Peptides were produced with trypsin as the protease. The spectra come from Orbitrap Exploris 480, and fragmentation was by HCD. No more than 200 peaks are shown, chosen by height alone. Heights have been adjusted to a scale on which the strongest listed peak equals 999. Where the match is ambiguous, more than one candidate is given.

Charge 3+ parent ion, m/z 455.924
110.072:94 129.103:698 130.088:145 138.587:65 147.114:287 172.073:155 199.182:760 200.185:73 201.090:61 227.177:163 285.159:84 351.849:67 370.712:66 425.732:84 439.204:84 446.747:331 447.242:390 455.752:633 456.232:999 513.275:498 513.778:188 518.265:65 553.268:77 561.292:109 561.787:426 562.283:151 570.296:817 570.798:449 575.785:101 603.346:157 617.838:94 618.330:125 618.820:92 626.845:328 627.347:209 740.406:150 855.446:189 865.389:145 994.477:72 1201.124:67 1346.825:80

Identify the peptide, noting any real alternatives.
LLNGLDHAEGAKK (prob. 99%)

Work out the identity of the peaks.
570.30: y11^2, 199.18: a2, 129.10: y1-H2O, 513.28: y10^2, 570.80: y11^2 M+1, 561.79: y11-NH3^2, 626.85: y12^2, 147.11: y1, 627.35: y12^2 M+1, 855.45: y8, 513.78: y10^2 M+1, 227.18: b2, 603.35: y6, 172.07: int. NG, 562.28: y11-NH3^2 M+1, 740.41: y7, 130.09: y1-NH3, 618.33: y12-NH3^2, 561.29: y11-H2O^2, 617.84: y12-H2O^2, 110.07: Imm-H, 285.16: int. LNG, 200.19: a2 M+1, 370.71: y7^2, 201.09: int. AE

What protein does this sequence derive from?
DUF4239 domain-containing protein (C3Y92_17850, A0A4P6I4S1, Solidesulfovibrio carbinolicus), residues 87 to 99.

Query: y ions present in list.
y1, y6, y7, y8, y10, y11 and y12.

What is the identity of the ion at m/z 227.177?
The peak at m/z 227.177 comes from b2, that is, the first 2 residues (LL), charge 1+.